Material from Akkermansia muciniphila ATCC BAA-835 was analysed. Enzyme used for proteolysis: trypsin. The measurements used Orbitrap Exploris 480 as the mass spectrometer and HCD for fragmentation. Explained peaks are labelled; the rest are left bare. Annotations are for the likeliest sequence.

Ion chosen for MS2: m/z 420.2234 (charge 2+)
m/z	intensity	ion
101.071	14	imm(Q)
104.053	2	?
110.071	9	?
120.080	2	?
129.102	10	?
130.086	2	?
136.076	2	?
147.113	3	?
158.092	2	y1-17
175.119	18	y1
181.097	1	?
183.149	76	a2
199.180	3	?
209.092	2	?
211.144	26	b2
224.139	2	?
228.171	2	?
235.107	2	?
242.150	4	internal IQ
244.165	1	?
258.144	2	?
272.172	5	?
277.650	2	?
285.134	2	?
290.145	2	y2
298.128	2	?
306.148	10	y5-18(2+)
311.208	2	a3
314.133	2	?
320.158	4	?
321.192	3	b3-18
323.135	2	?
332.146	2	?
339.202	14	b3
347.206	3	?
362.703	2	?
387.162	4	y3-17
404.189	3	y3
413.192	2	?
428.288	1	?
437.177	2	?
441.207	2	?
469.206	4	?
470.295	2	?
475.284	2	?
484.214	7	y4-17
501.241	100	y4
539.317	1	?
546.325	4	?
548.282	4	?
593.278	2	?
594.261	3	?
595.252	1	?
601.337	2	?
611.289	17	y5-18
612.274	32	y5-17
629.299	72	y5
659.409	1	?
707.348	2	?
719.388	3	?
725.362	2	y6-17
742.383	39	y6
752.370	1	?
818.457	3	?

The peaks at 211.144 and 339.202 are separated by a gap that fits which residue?
The step is 128.058; glutamine (Q) has residue mass 128.059 and matches it.

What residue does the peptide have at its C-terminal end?
R = arginine.

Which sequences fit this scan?
PIQPNDR
Reliability: 99%

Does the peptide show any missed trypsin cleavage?
There are none.

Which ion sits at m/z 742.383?
The peak at m/z 742.383 is assigned to y6, which represents the last 6 residues (IQPNDR), charge 1+.